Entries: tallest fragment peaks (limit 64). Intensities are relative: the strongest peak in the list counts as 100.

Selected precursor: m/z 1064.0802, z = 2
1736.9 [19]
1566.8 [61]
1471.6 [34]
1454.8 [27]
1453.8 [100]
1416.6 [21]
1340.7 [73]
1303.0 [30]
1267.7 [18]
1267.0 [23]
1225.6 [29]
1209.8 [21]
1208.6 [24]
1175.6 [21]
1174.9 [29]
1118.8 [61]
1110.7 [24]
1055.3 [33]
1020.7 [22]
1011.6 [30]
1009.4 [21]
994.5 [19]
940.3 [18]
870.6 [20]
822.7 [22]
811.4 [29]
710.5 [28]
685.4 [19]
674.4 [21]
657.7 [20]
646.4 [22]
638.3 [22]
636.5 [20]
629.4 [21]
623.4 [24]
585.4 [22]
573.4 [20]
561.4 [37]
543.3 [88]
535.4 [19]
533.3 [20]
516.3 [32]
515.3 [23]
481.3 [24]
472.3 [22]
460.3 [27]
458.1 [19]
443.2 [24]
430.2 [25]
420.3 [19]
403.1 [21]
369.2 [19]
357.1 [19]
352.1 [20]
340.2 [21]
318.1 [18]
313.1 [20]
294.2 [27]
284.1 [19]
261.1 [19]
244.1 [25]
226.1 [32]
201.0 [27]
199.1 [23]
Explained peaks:
  226.1 b3-H2O+
  244.1 b3+
  420.3 a5+
  430.2 b5-H2O+
  443.2 y4-NH3+
  460.3 y4+
  533.3 a6+
  543.3 b6-H2O+
  561.4 b6+
  573.4 y5+
  646.4 a7+
  674.4 b7+
  710.5 y6+
  811.4 y7+
  994.5 y9-NH3+
  1011.6 y9+
  1055.3 precursor-H2O++
  1110.7 y10+
  1175.6 a12+
  1208.6 y11-NH3+
  1209.8 y11-NH3+ isotope
  1225.6 y11+
  1340.7 y12+
  1453.8 y13+
  1454.8 y13+ isotope
  1566.8 y14+
  1736.9 y16+
Peptide matches:
* AATFGLILDDVSLTHLTFGK(+8), confident, 99%
Modified residues: a heavy SILAC label on K20
Chemical formula: C92[13C]6H155N21[15N]2O29
Mass error: -2.1 ppm
Matched intensity: 51%
Bonds covered: 12 of 19
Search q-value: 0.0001
Protein's organism: Homo sapiens
Neutral mass: 2126.146 Da
Order taken from the database: A1-T3, G5-L6, S12-L13, T17-K20

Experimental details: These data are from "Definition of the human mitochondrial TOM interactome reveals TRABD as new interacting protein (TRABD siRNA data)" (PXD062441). In terms of species, the sample is from Homo sapiens. The sample: strain: HEK293 Flp-In T-REx; material: whole cell lysate; medium: SILAC DMEM high glucose with 10% dialyzed FBS; time: 72 h after siRNA transfection; silac mix: TRABD siRNA versus non-targeting siRNA. The proteins underwent trypsin digestion. Spectra were acquired by HCD fragmentation; the instrument was Orbitrap Ascend. Fragment tolerance: 0.5 m/z.